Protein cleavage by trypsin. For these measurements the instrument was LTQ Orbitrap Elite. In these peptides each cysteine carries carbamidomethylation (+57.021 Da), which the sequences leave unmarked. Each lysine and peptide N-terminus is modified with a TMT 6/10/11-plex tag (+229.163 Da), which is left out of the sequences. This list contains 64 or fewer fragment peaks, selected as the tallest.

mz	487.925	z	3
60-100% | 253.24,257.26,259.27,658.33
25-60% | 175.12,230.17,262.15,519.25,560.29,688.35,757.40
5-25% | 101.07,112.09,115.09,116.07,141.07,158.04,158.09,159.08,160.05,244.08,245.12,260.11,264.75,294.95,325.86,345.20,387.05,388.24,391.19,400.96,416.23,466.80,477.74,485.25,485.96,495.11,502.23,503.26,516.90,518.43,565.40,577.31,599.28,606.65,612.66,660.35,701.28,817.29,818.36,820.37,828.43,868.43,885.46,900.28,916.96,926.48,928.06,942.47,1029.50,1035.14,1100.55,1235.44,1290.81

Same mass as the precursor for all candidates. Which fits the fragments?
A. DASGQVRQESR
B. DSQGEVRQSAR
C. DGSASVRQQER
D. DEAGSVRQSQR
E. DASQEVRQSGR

DASGQVRQESR, option A. The b and y ion matches total 9 for A, 3 for B, 3 for C, 2 for D and 4 for E.

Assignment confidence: 0.99
Annotation:
  658.33 y5-NH3
  560.29 b4
  262.15 y2
  175.12 y1
  688.35 b5
  519.25 y4
  757.40 y6-NH3
  230.17 cleaved tag
  1029.50 y9-NH3
  345.20 b1
  885.46 y7-NH3
  942.47 y8-NH3
  503.26 b3
  502.23 y4-NH3
  416.23 b2
  660.35 a5
  158.09 y1-NH3
  1100.55 y10-NH3
  101.07 imm(Q)
  112.09 imm(R-NH3)
  388.24 a2
  245.12 y2-NH3
  159.08 internal-AS
  141.07 internal-AS-H2O
  485.25 b3-H2O
  391.19 y3